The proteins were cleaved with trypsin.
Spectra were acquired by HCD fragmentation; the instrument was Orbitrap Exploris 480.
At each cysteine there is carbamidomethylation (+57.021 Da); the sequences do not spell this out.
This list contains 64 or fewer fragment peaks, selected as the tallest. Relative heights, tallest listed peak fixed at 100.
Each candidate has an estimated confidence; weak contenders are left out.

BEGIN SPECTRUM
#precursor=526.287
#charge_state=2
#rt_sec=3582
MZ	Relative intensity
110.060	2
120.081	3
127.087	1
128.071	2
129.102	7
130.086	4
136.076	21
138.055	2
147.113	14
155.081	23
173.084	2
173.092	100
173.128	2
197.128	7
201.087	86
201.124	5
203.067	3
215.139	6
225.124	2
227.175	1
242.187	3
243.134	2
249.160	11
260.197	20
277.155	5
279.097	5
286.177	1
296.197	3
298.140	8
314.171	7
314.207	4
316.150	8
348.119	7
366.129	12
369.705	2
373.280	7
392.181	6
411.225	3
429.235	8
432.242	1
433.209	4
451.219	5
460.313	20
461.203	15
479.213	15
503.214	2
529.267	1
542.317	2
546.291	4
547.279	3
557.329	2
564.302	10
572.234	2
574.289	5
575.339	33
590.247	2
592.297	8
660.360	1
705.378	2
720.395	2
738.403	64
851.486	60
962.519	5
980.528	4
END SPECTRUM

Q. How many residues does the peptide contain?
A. It contains 9 residues.

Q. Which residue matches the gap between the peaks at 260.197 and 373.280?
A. Observed difference: 113.083. Matching residue: leucine or isoleucine (L/I). Residue mass: 113.084.

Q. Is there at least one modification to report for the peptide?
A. No, nothing to report.

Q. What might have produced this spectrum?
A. AELYDSLLK - 99%

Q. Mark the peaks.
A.
| m/z | ion |
|---|---|
| 173.092 | a2 |
| 201.087 | b2 |
| 738.403 | y6 |
| 851.486 | y7 |
| 575.339 | y5 |
| 136.076 | imm. Y |
| 460.313 | y4 |
| 260.197 | y2 |
| 479.213 | internal-LYDS |
| 147.113 | y1 |
| 366.129 | internal-YDS |
| 249.160 | internal-LY-CO |
| 316.150 | internal-DSL |
| 429.235 | internal-DSLL |
| 298.140 | internal-DSL-H2O |
| 314.171 | b3 |
| 129.102 | y1-H2O |
| 348.119 | internal-YDS-H2O |
| 373.280 | y3 |
| 215.139 | internal-EL-CO |
| 392.181 | internal-LYD |
| 279.097 | internal-YD |
| 962.519 | y8-H2O |
| 277.155 | internal-LY |
| 201.124 | internal-SL |
| 980.528 | y8 |
| 130.086 | y1-NH3 |
| 314.207 | internal-SLL |
| 242.187 | y2-H2O |
| 296.197 | internal-SLL-H2O |
| 203.067 | internal-DS |
| 557.329 | y5-H2O |
| 243.134 | internal-EL |
| 720.395 | y6-H2O |
| 173.128 | internal-SL-CO |
| 225.124 | internal-EL-H2O |
| 369.705 | y6²⁺ |
| 227.175 | internal-LL |
| 286.177 | a3 |

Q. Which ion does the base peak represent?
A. It is a2 at m/z 173.092: the first 2 residues (AE), charge 1+, minus CO.

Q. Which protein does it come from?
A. Aminotransferase class I/II-fold pyridoxal phosphate-dependent enzyme (GQ588_13355, A0A857DMF5), residues 257 to 265.

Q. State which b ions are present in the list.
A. b2 and b3.

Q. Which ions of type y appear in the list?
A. y1, y2, y3, y4, y5, y6, y7 and y8.